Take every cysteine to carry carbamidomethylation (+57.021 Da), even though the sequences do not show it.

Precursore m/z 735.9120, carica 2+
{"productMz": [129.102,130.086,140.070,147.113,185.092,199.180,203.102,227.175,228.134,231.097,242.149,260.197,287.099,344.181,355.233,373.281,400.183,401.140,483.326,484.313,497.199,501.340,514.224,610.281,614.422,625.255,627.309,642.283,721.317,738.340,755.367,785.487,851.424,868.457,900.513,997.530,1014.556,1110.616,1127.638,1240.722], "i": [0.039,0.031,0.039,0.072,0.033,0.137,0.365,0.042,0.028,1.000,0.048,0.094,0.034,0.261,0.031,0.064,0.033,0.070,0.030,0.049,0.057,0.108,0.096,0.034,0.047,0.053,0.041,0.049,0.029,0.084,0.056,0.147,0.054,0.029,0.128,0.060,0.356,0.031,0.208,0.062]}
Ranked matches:
1. TEIINDGNIQILK | 99%
Modifications: none; Theoretical neutral mass: 1469.8090 Da; Precursor error: +0.3 ppm; Bonds covered: 10 of 12; Precursor neutral mass: 1469.809 Da
Peak assignments:
- y(1), 147.113
- y(2), 260.197
- y(3), 373.281
- y(4), 501.340
- y(5), 614.422
- y(7), 785.487
- y(8), 900.513
- y(9), 1014.556
- y(10), 1127.638
- y(11), 1240.722
- b(2), 231.097
- b(3), 344.181
- y(1)-H2O, 129.102
- y(1)-NH3, 130.086
- y(4)-H2O, 483.326
- y(4)-NH3, 484.313
- y(9)-NH3, 997.530
- y(10)-NH3, 1110.616
- a(2), 203.102
- internal II-CO, 199.180
- internal II, 227.175
- internal IN, 228.134
- internal IQ, 242.149
- internal NDG, 287.099
- internal IQI, 355.233
- internal INDG, 400.183
- internal NDGN, 401.140

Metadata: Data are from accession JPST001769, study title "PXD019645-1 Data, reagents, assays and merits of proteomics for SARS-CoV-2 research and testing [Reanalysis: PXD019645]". The enzyme used for digestion was trypsin. Data were collected on Orbitrap Fusion Lumos.